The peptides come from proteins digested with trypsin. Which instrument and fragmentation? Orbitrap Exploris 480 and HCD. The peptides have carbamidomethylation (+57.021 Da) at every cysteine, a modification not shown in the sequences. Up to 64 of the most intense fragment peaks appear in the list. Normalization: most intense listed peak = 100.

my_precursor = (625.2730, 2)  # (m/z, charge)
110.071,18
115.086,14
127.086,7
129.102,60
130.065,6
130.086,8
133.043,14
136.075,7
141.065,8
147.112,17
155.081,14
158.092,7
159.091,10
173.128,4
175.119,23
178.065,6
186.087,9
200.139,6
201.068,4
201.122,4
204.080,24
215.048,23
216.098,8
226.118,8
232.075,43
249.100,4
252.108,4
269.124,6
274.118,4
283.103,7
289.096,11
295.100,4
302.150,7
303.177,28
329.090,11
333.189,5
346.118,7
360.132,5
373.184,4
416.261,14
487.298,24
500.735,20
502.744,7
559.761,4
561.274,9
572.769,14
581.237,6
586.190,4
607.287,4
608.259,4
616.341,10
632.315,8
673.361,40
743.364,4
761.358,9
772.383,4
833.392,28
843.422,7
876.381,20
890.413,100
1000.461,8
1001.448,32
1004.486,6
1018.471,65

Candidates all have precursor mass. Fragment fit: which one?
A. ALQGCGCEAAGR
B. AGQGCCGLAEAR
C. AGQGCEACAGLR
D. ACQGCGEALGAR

Option D.

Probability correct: 0.99
Peak assignments: 133.043 = C(cam) immonium | 158.092 = y1-NH3+ | 175.119 = y1+ | 186.087 = internal QG | 204.080 = a2+ | 232.075 = b2+ | 289.096 = internal CQ | 303.177 = y3+ | 346.118 = internal CQG | 360.132 = b3+ | 416.261 = y4+ | 487.298 = y5+ | 500.735 = y10-H2O++ | 581.237 = y11-NH3++ | 616.341 = y6+ | 673.361 = y7+ | 833.392 = y8+ | 890.413 = y9+ | 1000.461 = y10-H2O+ | 1001.448 = y10-NH3+ | 1018.471 = y10+